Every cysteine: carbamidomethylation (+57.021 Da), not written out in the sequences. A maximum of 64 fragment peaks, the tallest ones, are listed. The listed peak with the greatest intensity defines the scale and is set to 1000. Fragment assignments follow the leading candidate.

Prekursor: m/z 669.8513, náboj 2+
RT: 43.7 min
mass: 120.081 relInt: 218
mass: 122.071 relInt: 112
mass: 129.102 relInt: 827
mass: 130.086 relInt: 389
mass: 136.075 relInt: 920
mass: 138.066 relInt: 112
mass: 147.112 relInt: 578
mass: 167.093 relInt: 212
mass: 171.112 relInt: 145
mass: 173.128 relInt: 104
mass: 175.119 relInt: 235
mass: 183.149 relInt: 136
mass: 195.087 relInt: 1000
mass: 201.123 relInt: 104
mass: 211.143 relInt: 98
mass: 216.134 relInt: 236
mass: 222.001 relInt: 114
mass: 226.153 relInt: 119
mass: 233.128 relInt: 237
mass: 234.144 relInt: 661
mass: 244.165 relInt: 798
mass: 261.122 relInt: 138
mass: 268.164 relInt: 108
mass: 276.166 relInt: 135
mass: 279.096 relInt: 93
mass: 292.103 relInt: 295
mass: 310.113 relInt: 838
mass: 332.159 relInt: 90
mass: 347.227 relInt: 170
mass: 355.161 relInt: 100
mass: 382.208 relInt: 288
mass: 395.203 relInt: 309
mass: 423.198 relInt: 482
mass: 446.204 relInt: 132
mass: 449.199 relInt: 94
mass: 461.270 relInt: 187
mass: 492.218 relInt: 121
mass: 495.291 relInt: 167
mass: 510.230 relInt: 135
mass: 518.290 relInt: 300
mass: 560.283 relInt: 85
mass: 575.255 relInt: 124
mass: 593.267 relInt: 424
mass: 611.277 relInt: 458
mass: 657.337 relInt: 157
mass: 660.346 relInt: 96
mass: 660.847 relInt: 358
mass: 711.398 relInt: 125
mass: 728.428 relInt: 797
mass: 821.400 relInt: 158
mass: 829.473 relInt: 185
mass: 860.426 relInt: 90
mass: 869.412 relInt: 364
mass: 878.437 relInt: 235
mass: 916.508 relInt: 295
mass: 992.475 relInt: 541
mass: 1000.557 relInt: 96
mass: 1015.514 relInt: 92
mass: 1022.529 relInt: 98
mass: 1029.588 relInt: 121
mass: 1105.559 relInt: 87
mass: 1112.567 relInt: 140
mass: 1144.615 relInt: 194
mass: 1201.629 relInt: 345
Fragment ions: 129.10 (y1-H2O+), 130.09 (y1-NH3+), 147.11 (y1+), 167.09 (a2+), 171.11 (int. LG), 173.13 (int. IS-CO), 183.15 (int. PL-CO), 195.09 (b2+), 201.12 (int. IS), 211.14 (int. PL), 216.13 (y2-H2O+), 234.14 (y2+), 268.16 (int. PLG), 292.10 (b3-H2O+), 310.11 (b3+), 347.23 (y3+), 382.21 (int. PLGN), 395.20 (a4+), 423.20 (b4+), 461.27 (y4+), 492.22 (b5-H2O+), 495.29 (int. PLGNL), 510.23 (b5+), 518.29 (y5+), 593.27 (b6-H2O+), 611.28 (b6+), 660.85 (precursor-H2O++), 711.40 (y7-NH3+), 728.43 (y7+), 829.47 (y8+), 860.43 (b9-H2O+), 878.44 (b9+), 916.51 (y9+), 992.48 (b10+), 1029.59 (y10+), 1105.56 (b11+), 1144.62 (y11+), 1201.63 (y12+)
Candidate peptides:
* HGDISTPLGNLSK (confident, 99%)
Elemental formula: C57H95N17O20 | Intensity explained: 71% | Backbone bonds with an ion: 11 of 12 | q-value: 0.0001 | Order not shown by the fragments: P7-L8

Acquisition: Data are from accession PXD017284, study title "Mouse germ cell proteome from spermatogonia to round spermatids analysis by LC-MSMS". Biological source: Mus musculus. The proteins had been digested by trypsin. Spectra from Q Exactive HF, fragmentation method HCD.